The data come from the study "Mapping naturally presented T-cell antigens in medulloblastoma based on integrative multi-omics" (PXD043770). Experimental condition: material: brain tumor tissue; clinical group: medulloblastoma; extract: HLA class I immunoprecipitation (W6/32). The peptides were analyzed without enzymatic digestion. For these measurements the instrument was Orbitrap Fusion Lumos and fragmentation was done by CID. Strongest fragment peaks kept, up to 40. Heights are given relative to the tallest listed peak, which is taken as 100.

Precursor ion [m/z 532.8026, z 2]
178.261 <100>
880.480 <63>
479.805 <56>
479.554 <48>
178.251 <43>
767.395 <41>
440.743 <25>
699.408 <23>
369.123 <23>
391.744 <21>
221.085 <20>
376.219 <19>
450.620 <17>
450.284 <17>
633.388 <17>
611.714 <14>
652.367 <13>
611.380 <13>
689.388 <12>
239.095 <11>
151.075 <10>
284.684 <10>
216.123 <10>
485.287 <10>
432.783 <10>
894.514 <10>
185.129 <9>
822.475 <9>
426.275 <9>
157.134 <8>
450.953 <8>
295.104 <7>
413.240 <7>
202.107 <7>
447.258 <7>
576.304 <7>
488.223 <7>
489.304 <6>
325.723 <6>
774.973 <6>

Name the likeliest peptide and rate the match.
#1 ALIDYLTQK (confidence 99%)

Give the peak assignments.
157.13 is a2+; 185.13 is b2+; 376.22 is y3+; 413.24 is b4+; 440.74 is y7++; 489.30 is y4+; 576.30 is b5+; 652.37 is y5+; 689.39 is b6+; 767.40 is y6+; 880.48 is y7+